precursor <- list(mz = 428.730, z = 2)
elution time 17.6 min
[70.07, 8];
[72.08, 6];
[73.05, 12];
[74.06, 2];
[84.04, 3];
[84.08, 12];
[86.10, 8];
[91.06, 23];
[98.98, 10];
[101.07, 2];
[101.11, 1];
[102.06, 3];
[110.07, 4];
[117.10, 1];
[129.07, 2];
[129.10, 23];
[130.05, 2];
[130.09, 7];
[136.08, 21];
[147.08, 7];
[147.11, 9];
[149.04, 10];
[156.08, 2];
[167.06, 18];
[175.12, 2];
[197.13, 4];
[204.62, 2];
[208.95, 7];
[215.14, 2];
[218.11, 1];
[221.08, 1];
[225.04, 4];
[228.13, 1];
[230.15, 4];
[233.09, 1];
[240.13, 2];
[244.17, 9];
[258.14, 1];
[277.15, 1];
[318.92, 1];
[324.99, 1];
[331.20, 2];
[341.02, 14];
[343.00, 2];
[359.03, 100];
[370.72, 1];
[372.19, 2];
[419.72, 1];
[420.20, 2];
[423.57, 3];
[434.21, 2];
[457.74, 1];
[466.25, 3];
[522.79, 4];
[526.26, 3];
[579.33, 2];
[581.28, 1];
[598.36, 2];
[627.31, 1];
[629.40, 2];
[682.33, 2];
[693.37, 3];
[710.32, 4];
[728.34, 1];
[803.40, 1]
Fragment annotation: 147.08 = y1 +Q, 218.11 = y2 +A, 372.19 = y4 +PG, 526.26 = y6 +PG, 627.31 = y7 +T, 230.15 = b2 +TK, 331.20 = b3 +T, 129.07 = y1-H2O, 130.05 = y1-NH3, 74.06 = a1, 419.72 = prec-H2O²⁺, 70.07 = immonium P, 84.04 = immonium Q-NH3, 84.08 = immonium K-NH3, 101.07 = immonium Q, 101.11 = immonium K
Assignment: TKTPGPGAQ [0.70] / something else [0.30]

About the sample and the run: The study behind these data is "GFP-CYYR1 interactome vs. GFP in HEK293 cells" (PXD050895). Source species: Homo sapiens. The sample: strain: HEK293; material: cell lysate; extract: GFP-Trap affinity pull-down. Digested with trypsin. The spectra come from Q Exactive HF-X, and fragmentation was by HCD.